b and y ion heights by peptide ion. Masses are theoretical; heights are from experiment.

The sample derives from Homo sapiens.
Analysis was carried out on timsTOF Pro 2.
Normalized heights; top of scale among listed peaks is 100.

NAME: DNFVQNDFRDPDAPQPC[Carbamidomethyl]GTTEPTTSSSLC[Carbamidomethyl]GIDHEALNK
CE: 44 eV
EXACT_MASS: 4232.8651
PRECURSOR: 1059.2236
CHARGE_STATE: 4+
"peak_mz","Relative intensity","assignment"
"377.146","55","b3"
"445.277","90","y4"
"574.320","62","y5"
"604.273","44","b5"
"626.273","100","b10^2+"
"635.316","57","y11^2+"
"732.313","64","b12^2+"
"767.831","77","b13^2+"
"826.405","46","y7"
"880.387","62","b15^2+"
"915.439","78","y17^2+"
"979.960","46","y18^2+"
"996.511","45","y9"
"1030.484","70","y19^2+"
"1109.518","49","y21^2+"
"1156.542","5","y10"
"1189.534","34","y22^2+"
"1238.060","93","y23^2+"
"1534.656","18","b13"

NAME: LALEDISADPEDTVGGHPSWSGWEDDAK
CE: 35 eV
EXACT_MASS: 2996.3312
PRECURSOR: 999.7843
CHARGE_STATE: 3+
"peak_mz","Relative intensity","assignment"
"427.255","14","b4"
"542.282","95","b5"
"655.366","60","b6"
"742.398","62","b7"
"813.435","70","b8"
"864.884","73","y16^2+"
"928.462","44","b9"
"1025.515","62","b10"
"1035.445","70","y19^2+"
"1092.959","100","y20^2+"
"1093.458","93","y9"
"1128.477","54","y21^2+"
"1171.993","73","y22^2+"
"1228.536","60","y23^2+"

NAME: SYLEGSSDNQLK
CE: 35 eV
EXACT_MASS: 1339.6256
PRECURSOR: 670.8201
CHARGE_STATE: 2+
"peak_mz","Relative intensity","assignment"
"251.103","65","b2"
"364.187","40","b3"
"704.357","52","y6"
"724.315","46","b7"
"791.389","100","y7"
"848.411","72","y8"
"977.453","49","y9"
"1090.537","95","y10"

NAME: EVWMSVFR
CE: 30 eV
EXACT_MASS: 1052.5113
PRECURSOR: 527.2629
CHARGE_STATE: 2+
"peak_mz","Relative intensity","assignment"
"415.198","28","b3"
"421.256","28","y3"
"508.288","97","y4"
"639.328","51","y5"
"825.408","100","y6"

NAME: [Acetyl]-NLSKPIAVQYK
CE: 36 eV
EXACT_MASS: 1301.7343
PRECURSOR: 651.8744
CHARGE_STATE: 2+
"peak_mz","Relative intensity","assignment"
"310.176","53","y2"
"357.177","100","b3"
"438.235","69","y3"
"608.340","61","y5"
"865.514","19","b8"
"946.572","39","y8"
"993.573","71","b9"

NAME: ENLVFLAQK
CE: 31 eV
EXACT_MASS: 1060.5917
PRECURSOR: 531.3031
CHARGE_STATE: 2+
"peak_mz","Relative intensity","assignment"
"244.093","38","b2"
"275.171","44","y2"
"346.208","59","y3"
"357.177","100","b3"
"459.293","25","y4"
"606.361","40","y5"
"705.429","67","y6"
"716.398","27","b6"
"818.513","21","y7"
"915.493","21","b8"

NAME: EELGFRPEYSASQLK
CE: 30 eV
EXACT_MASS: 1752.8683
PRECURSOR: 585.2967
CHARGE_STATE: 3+
"peak_mz","Relative intensity","assignment"
"259.092","6","b2"
"260.197","7","y2"
"388.255","6","y3"
"475.287","6","y4"
"511.761","15","y9^2+"
"546.325","13","y5"
"589.812","40","y10^2+"
"633.357","23","y6"
"663.346","12","y11^2+"
"683.817","9","b12^2+"
"691.857","100","y12^2+"
"732.367","5","b6"
"748.399","45","y13^2+"
"796.420","10","y7"
"812.920","23","y14^2+"
"829.420","6","b7"
"925.463","4","y8"
"958.463","5","b8"
"1022.515","11","y9"
"1366.627","4","b12"

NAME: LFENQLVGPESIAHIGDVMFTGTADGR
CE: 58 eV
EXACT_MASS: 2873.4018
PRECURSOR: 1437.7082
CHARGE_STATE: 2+
"peak_mz","Relative intensity","assignment"
"632.304","100","b5"
"844.456","72","b7"
"955.430","68","y9"
"1054.499","58","y10"
"1169.526","100","y11"
"1648.869","20","b15"